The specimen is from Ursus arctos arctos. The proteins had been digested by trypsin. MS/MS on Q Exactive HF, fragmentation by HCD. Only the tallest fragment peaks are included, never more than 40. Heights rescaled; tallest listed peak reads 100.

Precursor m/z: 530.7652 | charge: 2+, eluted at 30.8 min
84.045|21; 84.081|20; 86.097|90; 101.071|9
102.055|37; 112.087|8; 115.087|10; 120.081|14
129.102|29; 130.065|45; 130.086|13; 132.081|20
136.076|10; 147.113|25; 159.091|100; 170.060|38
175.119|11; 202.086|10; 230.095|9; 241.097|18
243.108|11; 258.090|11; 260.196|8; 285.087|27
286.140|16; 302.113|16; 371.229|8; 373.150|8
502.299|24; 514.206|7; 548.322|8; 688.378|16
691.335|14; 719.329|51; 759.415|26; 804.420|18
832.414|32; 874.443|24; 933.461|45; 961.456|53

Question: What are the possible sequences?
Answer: WDAWNQLK
Match probability: 99%

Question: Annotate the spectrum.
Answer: immonium W = 159.091, immonium L/I = 86.097, y1-18 = 129.102, y6 = 759.415, y1 = 147.113, y7 = 874.443, y4 = 502.299, immonium Q-17 = 84.045, immonium K-17 = 84.081, b2 = 302.113, y5 = 688.378, y1-17 = 130.086, immonium Q = 101.071, y3-17 = 371.229, b3 = 373.150, y2 = 260.196